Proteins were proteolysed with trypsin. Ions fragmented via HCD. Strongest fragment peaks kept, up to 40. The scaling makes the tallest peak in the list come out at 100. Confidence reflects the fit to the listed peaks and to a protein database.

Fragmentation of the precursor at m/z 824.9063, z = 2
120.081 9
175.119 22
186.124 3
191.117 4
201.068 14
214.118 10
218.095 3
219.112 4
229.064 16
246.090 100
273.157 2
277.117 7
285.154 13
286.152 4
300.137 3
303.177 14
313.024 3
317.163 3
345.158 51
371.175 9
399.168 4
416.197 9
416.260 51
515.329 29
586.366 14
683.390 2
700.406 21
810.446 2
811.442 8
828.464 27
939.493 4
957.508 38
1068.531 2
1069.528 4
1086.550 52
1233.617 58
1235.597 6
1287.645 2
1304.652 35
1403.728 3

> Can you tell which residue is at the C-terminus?
Arginine (R)

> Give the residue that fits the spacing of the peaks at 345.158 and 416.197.
The distance between the peaks is 71.039, which fits the residue mass of alanine (A), 71.037.

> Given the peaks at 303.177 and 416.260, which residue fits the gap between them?
A residue mass of 113.084, that of leucine or isoleucine (L/I), matches the observed gap of 113.083.

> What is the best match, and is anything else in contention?
MNVAFEEQNAVLQR (very high, 99%)

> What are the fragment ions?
{"175.119": "y1", "303.177": "y2", "416.260": "y3", "515.329": "y4", "586.366": "y5", "700.406": "y6", "828.464": "y7", "957.508": "y8", "1086.550": "y9", "1233.617": "y10", "1304.652": "y11", "1403.728": "y12", "246.090": "b2", "345.158": "b3", "416.197": "b4", "286.152": "y2-NH3", "811.442": "y7-NH3", "939.493": "y8-H2O", "1068.531": "y9-H2O", "1069.528": "y9-NH3", "229.064": "b2-NH3", "399.168": "b4-NH3", "218.095": "a2", "317.163": "a3", "186.124": "internal NV-CO", "191.117": "internal AF-CO", "214.118": "internal NV", "219.112": "internal AF", "277.117": "internal FE", "285.154": "internal NVA", "120.081": "imm F"}

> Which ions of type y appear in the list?
y1, y2, y3, y4, y5, y6, y7, y8, y9, y10, y11 and y12.

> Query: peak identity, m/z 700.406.
m/z 700.406 is y6: the last 6 residues (NAVLQR), charge 1+.

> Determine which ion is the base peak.
mz=246.090; ion=b2; description=the first 2 residues (MN), charge 1+